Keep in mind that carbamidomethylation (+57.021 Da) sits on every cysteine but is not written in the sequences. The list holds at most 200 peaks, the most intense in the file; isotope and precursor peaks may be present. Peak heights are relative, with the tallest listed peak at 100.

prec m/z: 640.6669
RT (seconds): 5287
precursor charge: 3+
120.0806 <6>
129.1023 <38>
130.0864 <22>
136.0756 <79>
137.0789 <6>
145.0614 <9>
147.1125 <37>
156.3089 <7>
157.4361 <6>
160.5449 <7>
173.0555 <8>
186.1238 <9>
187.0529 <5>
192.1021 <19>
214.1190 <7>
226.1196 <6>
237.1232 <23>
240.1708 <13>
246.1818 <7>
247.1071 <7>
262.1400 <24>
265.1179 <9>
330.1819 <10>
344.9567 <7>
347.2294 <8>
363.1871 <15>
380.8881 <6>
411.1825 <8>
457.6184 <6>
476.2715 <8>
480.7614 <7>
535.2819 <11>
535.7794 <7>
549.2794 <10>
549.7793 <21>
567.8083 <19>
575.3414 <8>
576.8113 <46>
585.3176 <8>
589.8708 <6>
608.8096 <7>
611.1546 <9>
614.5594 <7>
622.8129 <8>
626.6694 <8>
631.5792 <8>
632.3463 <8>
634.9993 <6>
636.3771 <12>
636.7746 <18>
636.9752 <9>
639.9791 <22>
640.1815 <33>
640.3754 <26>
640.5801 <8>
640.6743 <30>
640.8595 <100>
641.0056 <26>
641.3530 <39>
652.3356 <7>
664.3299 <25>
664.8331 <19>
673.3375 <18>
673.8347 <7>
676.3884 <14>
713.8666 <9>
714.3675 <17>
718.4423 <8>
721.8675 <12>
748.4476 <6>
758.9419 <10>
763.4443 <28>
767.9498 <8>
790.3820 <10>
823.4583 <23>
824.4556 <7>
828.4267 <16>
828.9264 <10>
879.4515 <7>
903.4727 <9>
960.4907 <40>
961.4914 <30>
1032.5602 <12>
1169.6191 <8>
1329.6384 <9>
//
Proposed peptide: [+43.0058]-EYIRANLGHFTVITDK
Confidence: 0.85
Close rivals: another sequence or form (prob. 0.15)
Modified residues: carbamylation on the N-terminus | Chemical formula: C86H134N24O26 | Precursor error: -5.8 ppm | Matched intensity: 43% | Backbone bonds with an ion: 11 of 15 | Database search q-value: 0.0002 | Observed mass: 1918.979 Da
Peak labels:
ion	m/z
y1	147.1125
y2	262.1400
y3	363.1871
y4	476.2715
y5	575.3414
y6	676.3884
y7	823.4583
y8^2	480.7614
b1	173.0555
b6	790.3820
b7	903.4727
b8	960.4907
b9^2	549.2794
b10^2	622.8129
b11^2	673.3375
y1-H2O	129.1023
y1-NH3	130.0864
y6-NH3^2	330.1819
b11-H2O^2	664.3299
b12-H2O^2	713.8666
a1	145.0614
prec-NH3^3	634.9993
prec^3	640.6743
immonium F	120.0806
immonium Y	136.0756
immonium Y iso1	137.0789
prec^3 iso1	641.0056
b11-H2O^2 iso1	664.8331
b11^2 iso1	673.8347
y7 iso1	824.4556
b8 iso1	961.4914

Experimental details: Enzyme used for proteolysis: trypsin. MS2 spectra: HCD, acquired on Orbitrap Exploris 480.